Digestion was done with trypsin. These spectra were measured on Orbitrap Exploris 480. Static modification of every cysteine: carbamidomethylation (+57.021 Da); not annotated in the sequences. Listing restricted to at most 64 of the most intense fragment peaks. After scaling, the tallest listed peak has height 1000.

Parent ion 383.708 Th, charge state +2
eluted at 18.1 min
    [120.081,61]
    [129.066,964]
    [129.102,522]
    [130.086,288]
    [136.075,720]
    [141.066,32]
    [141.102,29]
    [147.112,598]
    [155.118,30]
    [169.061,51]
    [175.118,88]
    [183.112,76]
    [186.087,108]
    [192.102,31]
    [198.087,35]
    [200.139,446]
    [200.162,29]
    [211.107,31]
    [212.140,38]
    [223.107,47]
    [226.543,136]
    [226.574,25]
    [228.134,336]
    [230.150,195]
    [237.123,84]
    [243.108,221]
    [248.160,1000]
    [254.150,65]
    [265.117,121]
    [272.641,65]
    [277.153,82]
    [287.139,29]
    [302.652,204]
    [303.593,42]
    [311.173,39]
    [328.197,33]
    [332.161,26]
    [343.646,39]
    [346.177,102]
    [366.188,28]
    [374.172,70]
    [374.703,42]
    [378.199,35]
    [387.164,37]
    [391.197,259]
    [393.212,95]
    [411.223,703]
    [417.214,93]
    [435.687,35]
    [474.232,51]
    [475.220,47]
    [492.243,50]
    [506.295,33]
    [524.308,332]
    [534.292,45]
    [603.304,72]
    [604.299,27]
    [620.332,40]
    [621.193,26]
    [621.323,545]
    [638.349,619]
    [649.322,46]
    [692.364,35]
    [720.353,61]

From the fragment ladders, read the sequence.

Converting the precursor at m/z 383.708 (2+) to neutral mass gives 765.401 Da.

y fragments, read from the C-terminus, starting with one water and one proton (19.018):
y1 147.112: +128.094 = K
y2 248.160: +101.048 = T
y3 411.223: +163.063 = Y
y4 524.308: +113.085 = L/I
y5 638.349: +114.041 = N
Delta mass, final y ion to intact peptide (MH+): 128.06 = a gap consistent with Q, or A + G

Stepping through the b ions from the N-terminus, beginning from a proton (1.007):
b ion 129.066: +128.059 = a gap consistent with Q, or A + G
b ion 243.108: +114.042 = N

Sequence with mass gaps: <gap 128.059>NLYTK. Read L as L or I.

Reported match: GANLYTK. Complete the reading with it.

GA accounts for the 128.059 gap (calc. 128.059).
The whole peptide comes to 765.402 Da, against 765.401 measured.

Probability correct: 0.99
Explained peaks: y_1 (147.112), y_2 (248.160), y_3 (411.223), y_4 (524.308), y_5 (638.349), b_2 (129.066), b_3 (243.108), y_1-H2O (129.102), y_1-NH3 (130.086), y_2-H2O (230.150), y_3-H2O (393.212), y_4-H2O (506.295), y_5-NH3 (621.323), y_6-NH3 (692.364), prec-H2O++ (374.703), int AN (186.087), int NL-CO (200.139), int NL (228.134), int YT-CO (237.123), int YT (265.117), int LY (277.153), int LYT (378.199), int NLY (391.197), int NLYT (492.243), Imm-Y (136.075)